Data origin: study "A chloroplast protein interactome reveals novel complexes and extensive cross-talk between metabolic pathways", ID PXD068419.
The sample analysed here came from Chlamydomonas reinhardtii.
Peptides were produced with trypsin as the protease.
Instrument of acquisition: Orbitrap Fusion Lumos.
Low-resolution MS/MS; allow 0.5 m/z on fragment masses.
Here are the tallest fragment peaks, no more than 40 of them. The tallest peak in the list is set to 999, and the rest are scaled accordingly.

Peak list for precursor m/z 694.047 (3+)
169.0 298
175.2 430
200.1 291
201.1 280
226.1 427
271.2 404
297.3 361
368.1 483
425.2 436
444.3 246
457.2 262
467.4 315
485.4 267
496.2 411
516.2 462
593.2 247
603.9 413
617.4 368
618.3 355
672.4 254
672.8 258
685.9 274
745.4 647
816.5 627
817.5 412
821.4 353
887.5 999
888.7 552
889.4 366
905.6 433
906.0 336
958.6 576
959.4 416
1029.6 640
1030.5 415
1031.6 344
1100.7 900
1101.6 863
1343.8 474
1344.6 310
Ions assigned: 175.2 y1 +R | 516.2 y5 | 617.4 y6 +T | 745.4 y7 +Q | 816.5 y8 +A | 887.5 y9 +A | 444.3 y9^2 | 958.6 y10 +A | 1029.6 y11 +A | 1100.7 y12 +A | 1343.8 y15 +SGV | 672.8 y15^2 | 821.4 y19^2 | 905.6 y21^2 +PA | 271.2 b4 | 368.1 b5 +P | 496.2 b7 +AG | 889.4 b23^2 | 817.5 y8 M+1 | 888.7 y9 M+1 | 1030.5 y11 M+1 | 1344.6 y15 M+1
First choice: AAAGPAGAAVSGVAAAAAQTAAAKR - secure, 98%
Mods: none
Elemental formula: C87H150N30O29
Calculated monoisotopic mass: 2079.1185 Da
Bond coverage: 15 of 24
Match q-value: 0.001
Protein match: Uncharacterized protein (CHLRE_13g566300v5, A0A2K3CZA9)
Taxon: Chlamydomonas reinhardtii
Precursor neutral mass: 2079.119 Da